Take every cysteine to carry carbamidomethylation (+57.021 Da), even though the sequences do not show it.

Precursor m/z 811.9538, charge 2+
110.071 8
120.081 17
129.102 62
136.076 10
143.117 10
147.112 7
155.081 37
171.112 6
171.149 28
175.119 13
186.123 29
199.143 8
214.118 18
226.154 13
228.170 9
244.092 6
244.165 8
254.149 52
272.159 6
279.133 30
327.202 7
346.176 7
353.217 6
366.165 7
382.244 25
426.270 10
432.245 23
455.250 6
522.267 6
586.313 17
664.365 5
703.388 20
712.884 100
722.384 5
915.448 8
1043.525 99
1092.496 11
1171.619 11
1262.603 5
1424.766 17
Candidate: VVPGVKPQDWISAAR (confidence 0.99)
Modified residues: none | Molecular formula: C74H119N21O20 | Calculated monoisotopic mass: 1621.8940 Da | Error: -0.6 ppm | Bonds covered: 7 of 14 | Source protein: Endoplasmic reticulum membrane protein complex subunit 7 (EMC7, Q9NPA0) | Taxon: Homo sapiens | Neutral mass: 1621.893 Da | Order taken from the database: P7-D9, W10-A14
Marked peaks:
int. PG	155.081
a_2	171.149
y_1	175.119
b_2	199.143
int. KP	226.154
int. VK	228.170
int. QD	244.092
int. VPG	254.149
int. ISA	272.159
b_4	353.217
int. PGVK	382.244
y_9^2	522.267
y_10^2	586.313
y_12^2	664.365
y_6	703.388
y_13^2	712.884
y_9	1043.525
y_10	1171.619
y_13	1424.766

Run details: The biological material was derived from Homo sapiens. Experimental condition: run type: fraction series; strain: HCCLM3; material: cells; health: hepatocellular carcinoma; method: Q Exactive, data-dependent LC-MS/MS. Note that fragmentation was by HCD.